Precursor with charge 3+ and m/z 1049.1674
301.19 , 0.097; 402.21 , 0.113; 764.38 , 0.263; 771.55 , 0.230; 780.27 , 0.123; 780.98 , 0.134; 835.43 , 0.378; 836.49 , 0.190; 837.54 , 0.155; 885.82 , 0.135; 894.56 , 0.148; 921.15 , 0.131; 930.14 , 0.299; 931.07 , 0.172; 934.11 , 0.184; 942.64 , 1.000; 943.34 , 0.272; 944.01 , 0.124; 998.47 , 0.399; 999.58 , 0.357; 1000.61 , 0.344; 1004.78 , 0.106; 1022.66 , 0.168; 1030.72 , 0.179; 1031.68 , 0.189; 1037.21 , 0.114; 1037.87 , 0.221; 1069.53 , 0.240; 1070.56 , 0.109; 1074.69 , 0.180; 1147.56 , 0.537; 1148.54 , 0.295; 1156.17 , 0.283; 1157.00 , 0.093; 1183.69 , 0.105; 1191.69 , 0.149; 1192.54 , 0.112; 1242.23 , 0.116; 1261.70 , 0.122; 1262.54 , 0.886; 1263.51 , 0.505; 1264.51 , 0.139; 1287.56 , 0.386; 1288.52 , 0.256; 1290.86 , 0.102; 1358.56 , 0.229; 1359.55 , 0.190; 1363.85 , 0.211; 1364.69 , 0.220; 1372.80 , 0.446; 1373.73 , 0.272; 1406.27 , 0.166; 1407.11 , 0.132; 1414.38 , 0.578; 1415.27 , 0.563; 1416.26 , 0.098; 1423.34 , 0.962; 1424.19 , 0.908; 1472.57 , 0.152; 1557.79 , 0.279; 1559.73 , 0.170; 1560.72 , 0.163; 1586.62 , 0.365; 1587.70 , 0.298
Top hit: GPIENLSDHLADPTVNNAW(+31.99)AYATNFTPGK
ID confidence: fairly high
Mods: dioxidation on W19
Share of listed intensity explained: 64%
Backbone bonds with an ion: 14 of 28
Measured neutral mass: 3144.480 Da
Residues the ladder does not order: G1-L6, S7-A11, P13-V15, N24-F25, P27-K29
What each peak is:
301.19  y3
402.21  y4
764.38  y7
771.55  b15-H2O++
780.27  b15++
835.43  y8
836.49  y8 M+1
894.56  b17++
921.15  b18-H2O++
930.14  b18++
942.64  y17++
998.47  y9
1069.53  y10
1070.56  y10 M+1
1074.69  b20++
1147.56  b11
1148.54  b11 M+1
1156.17  b21++
1191.69  b22++
1242.23  b23++
1261.70  y23++
1262.54  b12
1263.51  b12 M+1
1287.56  y11
1288.52  y11 M+1
1358.56  y12
1363.85  b25-H2O++
1372.80  b25++
1414.38  b26-H2O++
1423.34  b26++
1472.57  y13
1559.73  b15
1560.72  b15 M+1
1586.62  y14
1587.70  y14 M+1

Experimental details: Origin (species): Ceratopteris richardii. The sample: run type: fraction series; material: frond extract; extract: native extract, size exclusion chromatography. Cleavage enzyme: trypsin. Mass spectrometer used: Orbitrap Fusion. Fragment m/z values are accurate only to about 0.5.